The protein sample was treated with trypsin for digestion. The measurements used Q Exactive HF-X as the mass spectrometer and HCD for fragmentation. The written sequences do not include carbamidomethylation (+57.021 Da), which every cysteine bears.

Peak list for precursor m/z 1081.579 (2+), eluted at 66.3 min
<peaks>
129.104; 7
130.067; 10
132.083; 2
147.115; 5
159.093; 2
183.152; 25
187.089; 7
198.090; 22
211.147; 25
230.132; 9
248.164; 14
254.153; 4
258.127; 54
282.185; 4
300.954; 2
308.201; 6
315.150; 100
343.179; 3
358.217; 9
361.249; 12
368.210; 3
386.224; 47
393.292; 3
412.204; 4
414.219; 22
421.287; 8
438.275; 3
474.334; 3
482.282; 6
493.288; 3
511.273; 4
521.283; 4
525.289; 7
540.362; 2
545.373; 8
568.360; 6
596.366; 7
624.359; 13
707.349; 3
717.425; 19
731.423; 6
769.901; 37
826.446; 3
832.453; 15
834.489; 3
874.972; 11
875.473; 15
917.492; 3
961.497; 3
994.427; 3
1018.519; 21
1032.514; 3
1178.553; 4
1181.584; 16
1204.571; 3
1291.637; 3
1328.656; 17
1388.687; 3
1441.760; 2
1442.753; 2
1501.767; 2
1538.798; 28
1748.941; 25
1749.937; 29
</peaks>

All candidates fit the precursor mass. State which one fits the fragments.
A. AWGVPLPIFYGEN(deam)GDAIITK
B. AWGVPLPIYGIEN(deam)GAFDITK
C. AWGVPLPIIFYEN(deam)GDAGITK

AWGVPLPIFYGEN(deam)GDAIITK, option A.

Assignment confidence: secure
Fragment assignments: 129.104 [y1-H2O], 147.115 [y1], 159.093 [imm. W], 183.152 [internal-PL-CO], 211.147 [internal-PL], 230.132 [a2], 248.164 [y2], 254.153 [internal-GVP], 258.127 [b2], 308.201 [internal-PLP], 315.150 [b3], 343.179 [internal-WGV], 358.217 [internal-PIF], 361.249 [y3], 386.224 [a4], 414.219 [b4], 421.287 [internal-PLPI], 474.334 [y4], 511.273 [b5], 521.283 [internal-PIFY], 545.373 [y5], 568.360 [internal-PLPIF], 596.366 [a6], 624.359 [b6], 707.349 [internal-PIFYGE], 717.425 [y7], 731.423 [internal-PLPIFY], 769.901 [y14²⁺], 826.446 [y15²⁺], 832.453 [y8], 874.972 [y16²⁺], 875.473 [y16²⁺ 13C], 961.497 [y9], 1018.519 [y10], 1181.584 [y11], 1328.656 [y12], 1538.798 [y14], 1748.941 [y16], 1749.937 [y16 13C]